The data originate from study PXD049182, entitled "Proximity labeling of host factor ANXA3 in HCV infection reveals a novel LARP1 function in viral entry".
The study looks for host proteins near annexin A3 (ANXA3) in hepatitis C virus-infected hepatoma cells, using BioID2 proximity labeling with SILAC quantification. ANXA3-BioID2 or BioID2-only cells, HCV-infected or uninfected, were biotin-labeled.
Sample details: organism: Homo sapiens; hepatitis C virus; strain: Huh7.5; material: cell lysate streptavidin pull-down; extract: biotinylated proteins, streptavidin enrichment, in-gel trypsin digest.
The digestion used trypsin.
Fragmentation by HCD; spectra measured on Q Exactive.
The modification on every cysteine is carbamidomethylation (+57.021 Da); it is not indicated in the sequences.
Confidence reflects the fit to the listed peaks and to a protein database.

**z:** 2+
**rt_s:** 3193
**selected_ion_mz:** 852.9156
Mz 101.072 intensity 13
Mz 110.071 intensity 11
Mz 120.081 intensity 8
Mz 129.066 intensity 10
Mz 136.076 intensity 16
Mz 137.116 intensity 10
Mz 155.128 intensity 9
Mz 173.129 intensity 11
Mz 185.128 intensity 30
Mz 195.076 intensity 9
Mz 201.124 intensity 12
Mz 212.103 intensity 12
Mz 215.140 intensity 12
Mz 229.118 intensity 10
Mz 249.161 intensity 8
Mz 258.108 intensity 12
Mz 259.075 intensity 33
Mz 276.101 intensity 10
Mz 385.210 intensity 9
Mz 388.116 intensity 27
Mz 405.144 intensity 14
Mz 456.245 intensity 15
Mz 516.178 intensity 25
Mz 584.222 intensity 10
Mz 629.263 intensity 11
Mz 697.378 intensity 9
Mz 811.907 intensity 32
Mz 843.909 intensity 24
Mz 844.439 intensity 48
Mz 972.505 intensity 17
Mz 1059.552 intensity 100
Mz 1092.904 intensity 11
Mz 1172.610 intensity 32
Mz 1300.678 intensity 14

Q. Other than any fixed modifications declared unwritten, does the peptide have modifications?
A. Yes, the peptide is modified: oxidation on M2 and a heavy SILAC label on R14.

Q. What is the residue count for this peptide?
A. Peptide length = 14 residues.

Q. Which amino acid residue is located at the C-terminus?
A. That is arginine (R).

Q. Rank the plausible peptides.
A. QM(ox)EQISQFLQAAER(+10)
Certainty: 99%

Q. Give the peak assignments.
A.
| m/z | ion |
|---|---|
| 101.072 | a1+ |
| 120.081 | immonium F |
| 173.129 | IS-CO internal |
| 185.128 | y1+ |
| 201.124 | IS internal |
| 212.103 | b2-CH4SO+ |
| 258.108 | EQ internal |
| 259.075 | b2-NH3+ |
| 276.101 | b2+ |
| 385.210 | y3+ |
| 388.116 | b3-NH3+ |
| 405.144 | b3+ |
| 456.245 | y4+ |
| 516.178 | b4-NH3+ |
| 629.263 | b5-NH3+ |
| 697.378 | y6+ |
| 843.909 | parent-H2O++ |
| 844.439 | y7+ |
| 972.505 | y8+ |
| 1059.552 | y9+ |
| 1172.610 | y10+ |
| 1300.678 | y11+ |

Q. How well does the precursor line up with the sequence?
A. Error in ppm: -0.6 (calculated m/z 852.9161).

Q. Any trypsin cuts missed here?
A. None present.

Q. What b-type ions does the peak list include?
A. b2 and b3.